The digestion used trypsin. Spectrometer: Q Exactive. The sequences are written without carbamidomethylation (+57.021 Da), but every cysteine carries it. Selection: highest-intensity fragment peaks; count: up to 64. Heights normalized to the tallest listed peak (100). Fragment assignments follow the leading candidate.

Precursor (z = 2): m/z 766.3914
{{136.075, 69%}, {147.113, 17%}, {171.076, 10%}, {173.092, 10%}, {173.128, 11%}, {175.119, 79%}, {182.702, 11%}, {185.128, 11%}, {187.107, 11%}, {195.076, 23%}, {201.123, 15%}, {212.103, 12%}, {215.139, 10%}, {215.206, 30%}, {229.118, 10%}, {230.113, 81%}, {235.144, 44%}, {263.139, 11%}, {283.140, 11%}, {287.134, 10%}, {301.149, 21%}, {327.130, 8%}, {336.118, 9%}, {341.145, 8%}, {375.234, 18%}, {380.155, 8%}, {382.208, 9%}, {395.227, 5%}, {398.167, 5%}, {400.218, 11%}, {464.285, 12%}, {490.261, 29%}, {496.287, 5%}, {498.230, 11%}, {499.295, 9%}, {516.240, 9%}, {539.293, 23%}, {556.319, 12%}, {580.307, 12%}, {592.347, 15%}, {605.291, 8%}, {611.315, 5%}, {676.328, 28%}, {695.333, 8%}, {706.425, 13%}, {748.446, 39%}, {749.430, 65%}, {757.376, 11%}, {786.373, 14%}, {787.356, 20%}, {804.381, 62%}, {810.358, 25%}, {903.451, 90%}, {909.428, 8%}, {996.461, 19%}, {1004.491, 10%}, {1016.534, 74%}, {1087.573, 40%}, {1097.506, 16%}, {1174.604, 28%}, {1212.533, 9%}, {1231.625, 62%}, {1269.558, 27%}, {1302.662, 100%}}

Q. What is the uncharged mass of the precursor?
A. The calculation (m/z − 1.00728) × 2 returns 1530.768 Da.

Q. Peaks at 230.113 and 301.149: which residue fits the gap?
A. Gap: 71.036 | Match: alanine (A) | Residue mass: 71.037

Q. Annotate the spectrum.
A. 173.128 internal TV-CO, 175.119 y1, 185.128 internal AL, 201.123 internal TV, 212.103 b2-H2O, 230.113 b2, 283.140 b3-H2O, 287.134 internal AGSA, 301.149 b3, 341.145 b4-NH3, 375.234 y3, 490.261 y4, 498.230 b6-H2O, 516.240 b6, 605.291 y5, 611.315 b7-H2O, 676.328 y6, 757.376 prec-H2O++, 786.373 y7-H2O, 787.356 y7-NH3, 804.381 y7, 903.451 y8, 1016.534 y9, 1087.573 y10, 1174.604 y11, 1231.625 y12, 1302.662 y13

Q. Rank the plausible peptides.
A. TQAGSALVQADDTVR [99%]

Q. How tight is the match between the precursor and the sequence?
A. The m/z should be 766.3892 in theory, so the error is +2.9 ppm.

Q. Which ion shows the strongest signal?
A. The identity of the m/z 1302.662 peak is y13: the last 13 residues (AGSALVQADDTVR), charge 1+.

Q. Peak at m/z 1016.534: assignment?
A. Peak at m/z 1016.534, assigned y9: the last 9 residues (LVQADDTVR), charge 1+.

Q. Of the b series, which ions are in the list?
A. b2, b3 and b6.